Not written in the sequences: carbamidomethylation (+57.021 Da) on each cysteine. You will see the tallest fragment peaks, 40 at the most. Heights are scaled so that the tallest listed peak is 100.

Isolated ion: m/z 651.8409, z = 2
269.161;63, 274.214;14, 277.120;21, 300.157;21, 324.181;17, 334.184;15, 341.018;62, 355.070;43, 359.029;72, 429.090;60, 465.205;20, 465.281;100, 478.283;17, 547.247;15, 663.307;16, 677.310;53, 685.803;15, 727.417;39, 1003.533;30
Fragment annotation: 269.161 is y2; 300.157 is b3; 465.281 is y4; 727.417 is y6; 1003.533 is y8
Proposed sequence: GLEFEYVPVHL (likely)
Observed mass: 1301.667 Da

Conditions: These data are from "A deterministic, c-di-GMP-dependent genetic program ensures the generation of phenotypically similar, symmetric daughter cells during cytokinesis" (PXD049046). The sample derives from Myxococcus xanthus. Sample conditions: material: cells; treatment: biotin 100 µM and cephalexin 35 µg/ml; time: 4 h; medium: 1% CTT liquid medium; extract: streptavidin enrichment of biotinylated proteins, on-bead tryptic digest. enzyme=trypsin. Measured on Orbitrap Exploris 480 (HCD).